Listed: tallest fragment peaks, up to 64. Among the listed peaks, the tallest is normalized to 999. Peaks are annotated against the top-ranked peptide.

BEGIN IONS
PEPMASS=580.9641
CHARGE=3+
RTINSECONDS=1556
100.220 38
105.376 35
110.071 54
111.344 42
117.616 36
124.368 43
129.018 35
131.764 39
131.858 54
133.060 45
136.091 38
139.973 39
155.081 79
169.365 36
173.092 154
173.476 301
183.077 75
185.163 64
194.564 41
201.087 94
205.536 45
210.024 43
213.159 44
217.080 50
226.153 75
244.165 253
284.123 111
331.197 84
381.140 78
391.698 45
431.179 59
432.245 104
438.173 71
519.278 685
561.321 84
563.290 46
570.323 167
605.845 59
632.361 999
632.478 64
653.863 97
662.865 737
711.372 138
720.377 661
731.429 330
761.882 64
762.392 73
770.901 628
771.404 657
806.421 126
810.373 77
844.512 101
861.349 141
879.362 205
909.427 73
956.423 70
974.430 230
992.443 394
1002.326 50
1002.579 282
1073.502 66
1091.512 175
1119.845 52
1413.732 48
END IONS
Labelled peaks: y2 +PK = 244.165, y3 +S = 331.197, y4 +T = 432.245, y5 +S = 519.278, y6 +L = 632.361, y7 +V = 731.429, y8 +L = 844.512, y10 +GT = 1002.579, y11^2 +H = 570.323, y12^2 +A = 605.845, y14^2 +GG = 662.865, y15^2 +N(+0.98) = 720.377, y16^2 +T = 770.901, y17^2 +A = 806.421, b2 +EA = 201.087, y2-H2O = 226.153, y11-H2O^2 = 561.321, y14-H2O^2 = 653.863, y15-H2O^2 = 711.372, y16-NH3^2 = 762.392, b2-H2O = 183.077, b3-H2O = 284.123, b10-H2O = 879.362, b11-H2O = 992.443, b12-H2O = 1091.512, a2 = 173.092, internal LV-CO = 185.163, internal LV = 213.159, internal TN(+0.98) = 217.080, imm H = 110.071, y16^2 M+1 = 771.404
Assignment: EATN(+0.98)GGAHGTLVLSTSPK
Probability correct: 99%
PTMs: deamidation on N4
Explained intensity: 78%
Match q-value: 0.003
Protein: alcohol dehydrogenase (SJAG_01414, B6K422)
Residues: 236-253
Organism: Schizosaccharomyces japonicus

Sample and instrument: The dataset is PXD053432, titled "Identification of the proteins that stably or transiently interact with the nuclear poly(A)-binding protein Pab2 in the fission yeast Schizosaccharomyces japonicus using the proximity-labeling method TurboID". The biological material was derived from Schizosaccharomyces japonicus. The digesting enzyme was trypsin. The spectra come from Orbitrap Fusion, and fragmentation was by HCD.